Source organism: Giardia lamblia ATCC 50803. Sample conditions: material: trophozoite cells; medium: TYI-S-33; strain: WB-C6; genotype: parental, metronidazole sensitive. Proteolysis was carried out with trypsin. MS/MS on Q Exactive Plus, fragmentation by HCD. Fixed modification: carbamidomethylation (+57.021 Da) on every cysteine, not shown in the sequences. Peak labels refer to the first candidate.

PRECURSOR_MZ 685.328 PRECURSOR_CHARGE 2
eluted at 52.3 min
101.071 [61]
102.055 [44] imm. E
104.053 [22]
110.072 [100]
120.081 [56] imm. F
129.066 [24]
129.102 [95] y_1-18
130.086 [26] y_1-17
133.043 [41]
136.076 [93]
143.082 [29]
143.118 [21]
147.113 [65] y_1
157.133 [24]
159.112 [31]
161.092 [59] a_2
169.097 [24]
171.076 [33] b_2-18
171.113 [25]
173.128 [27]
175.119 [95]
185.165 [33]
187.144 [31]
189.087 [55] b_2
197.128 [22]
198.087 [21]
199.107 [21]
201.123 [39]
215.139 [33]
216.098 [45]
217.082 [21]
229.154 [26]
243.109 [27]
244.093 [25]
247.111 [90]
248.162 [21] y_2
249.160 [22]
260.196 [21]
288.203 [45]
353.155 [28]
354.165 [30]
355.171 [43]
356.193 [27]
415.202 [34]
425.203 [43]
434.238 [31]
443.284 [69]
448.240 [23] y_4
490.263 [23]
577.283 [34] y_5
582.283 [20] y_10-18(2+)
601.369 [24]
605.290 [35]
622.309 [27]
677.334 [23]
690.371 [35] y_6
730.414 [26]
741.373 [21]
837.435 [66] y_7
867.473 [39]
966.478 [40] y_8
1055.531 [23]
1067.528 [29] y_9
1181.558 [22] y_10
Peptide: TSNTEFIEEATK
P(correct): 0.99
Other candidates: -
PTMs: none
Calculated monoisotopic mass: 1368.6409 Da
Intensity explained: 30%
Backbone bonds with an ion: 9 of 11
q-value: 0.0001
Protein match: 26S proteasome regulatory complex component (GL50803_0016659, A8BQ17)
Protein positions: 385-396
Neutral mass: 1368.641 Da
Order not fixed by the main ion series: T1-S2, E9-A10